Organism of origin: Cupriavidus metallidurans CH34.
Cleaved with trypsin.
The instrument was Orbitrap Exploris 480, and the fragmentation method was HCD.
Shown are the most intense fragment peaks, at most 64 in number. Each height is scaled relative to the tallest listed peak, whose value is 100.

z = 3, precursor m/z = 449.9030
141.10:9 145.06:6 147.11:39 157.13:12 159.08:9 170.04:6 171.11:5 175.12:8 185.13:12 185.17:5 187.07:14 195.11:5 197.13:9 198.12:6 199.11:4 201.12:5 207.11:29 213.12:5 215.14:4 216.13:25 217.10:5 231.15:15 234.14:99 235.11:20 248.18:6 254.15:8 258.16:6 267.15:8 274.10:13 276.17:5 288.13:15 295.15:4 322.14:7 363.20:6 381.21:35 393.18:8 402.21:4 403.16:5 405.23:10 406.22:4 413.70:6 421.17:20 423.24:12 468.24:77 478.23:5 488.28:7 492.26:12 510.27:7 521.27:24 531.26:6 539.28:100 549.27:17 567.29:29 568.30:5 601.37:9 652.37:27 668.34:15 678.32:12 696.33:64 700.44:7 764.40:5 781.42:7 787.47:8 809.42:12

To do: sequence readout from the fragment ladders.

The neutral mass calculated from the precursor m/z 449.9030 and charge 3+ is 1346.687 Da.

The y ladder begins at 19.018 (water plus a proton) and is read from the C-terminus:
y1 147.11: +128.09 = K
y2 234.14: +87.03 = S
y3 381.21: +147.07 = F
y4 468.24: +87.03 = S
y5 539.28: +71.04 = A
y6 652.37: +113.09 = L/I
From the end of the y ladder to the whole peptide (MH+): 695.32 = a stretch of undetermined residues

b fragments, read from the N-terminus, starting with one proton (1.007):
b2 276.17: +275.16 = perhaps F + K (order unknown)
b3 423.24: +147.07 = F
b4 510.27: +87.03 = S
b5 567.29: +57.02 = G
b6 696.33: +129.04 = E
b7 809.42: +113.09 = L/I

Partial sequence: <gap 275.16>FSGELASFSK. L = Leu or Ile.

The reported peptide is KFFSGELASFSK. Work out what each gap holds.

KF weighs 275.163, for the gap of 275.16.
Total: 1346.687 Da calculated, 1346.687 Da from the precursor.

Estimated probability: 0.99
Annotated peaks: 145.06 [internal SG], 147.11 [y(1)], 157.13 [internal LA-CO], 159.08 [internal AS], 185.13 [internal LA], 187.07 [internal GE], 207.11 [internal FS-CO], 216.13 [y(2)-H2O], 217.10 [internal FS-H2O], 234.14 [y(2)], 235.11 [internal FS], 248.18 [a(2)], 258.16 [b(2)-H2O], 267.15 [internal FF-CO], 274.10 [internal SGE], 276.17 [b(2)], 295.15 [internal FF], 322.14 [internal SFS], 363.20 [y(3)-H2O], 381.21 [y(3)], 393.18 [internal ASFS], 405.23 [b(3)-H2O], 421.17 [internal FSGE], 423.24 [b(3)], 468.24 [y(4)], 492.26 [b(4)-H2O], 510.27 [b(4)], 521.27 [y(5)-H2O], 539.28 [y(5)], 567.29 [b(5)], 652.37 [y(6)], 668.34 [a(6)], 678.32 [b(6)-H2O], 696.33 [b(6)], 781.42 [a(7)], 809.42 [b(7)]